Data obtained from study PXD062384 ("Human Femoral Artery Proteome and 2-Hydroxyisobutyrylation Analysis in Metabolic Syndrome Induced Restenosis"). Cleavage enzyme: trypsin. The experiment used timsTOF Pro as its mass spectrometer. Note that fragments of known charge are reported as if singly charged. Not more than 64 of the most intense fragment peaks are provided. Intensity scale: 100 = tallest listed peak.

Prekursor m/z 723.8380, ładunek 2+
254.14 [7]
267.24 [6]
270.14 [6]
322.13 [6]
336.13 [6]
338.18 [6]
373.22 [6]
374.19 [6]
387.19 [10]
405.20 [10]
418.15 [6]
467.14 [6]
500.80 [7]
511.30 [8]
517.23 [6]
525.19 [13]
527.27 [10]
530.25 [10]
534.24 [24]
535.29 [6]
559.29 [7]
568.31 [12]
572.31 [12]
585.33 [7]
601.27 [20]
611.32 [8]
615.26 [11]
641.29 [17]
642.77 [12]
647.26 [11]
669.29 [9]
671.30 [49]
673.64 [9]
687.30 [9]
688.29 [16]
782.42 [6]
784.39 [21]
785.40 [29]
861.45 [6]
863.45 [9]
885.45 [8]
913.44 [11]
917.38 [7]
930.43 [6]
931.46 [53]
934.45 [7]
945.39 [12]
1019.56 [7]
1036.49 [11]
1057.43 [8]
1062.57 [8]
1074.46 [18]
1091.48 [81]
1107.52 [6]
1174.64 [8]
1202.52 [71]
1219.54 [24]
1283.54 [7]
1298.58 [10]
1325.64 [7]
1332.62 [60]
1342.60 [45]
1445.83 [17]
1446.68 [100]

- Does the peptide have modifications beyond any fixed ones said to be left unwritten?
  Yes, it carries carbamidomethylation on C4.

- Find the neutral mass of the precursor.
  Neutral mass: 1445.661 Da; formula: (m/z − 1.00728) × 2.

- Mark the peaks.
  405.20 y3; 534.24 y4; 671.30 y5; 784.39 y6; 931.46 y7; 1091.48 y8; 1219.54 y9; 1332.62 y10; 913.44 b7; 387.19 y3-H2O; 1074.46 y8-NH3; 1202.52 y9-NH3; 601.27 y9-H2O++; 338.18 b3-H2O; 1283.54 b10-NH3; 1446.68 parent

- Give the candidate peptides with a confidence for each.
  NLQC[Carbamidomethyl]FLHEEEK
Estimated confidence: almost certain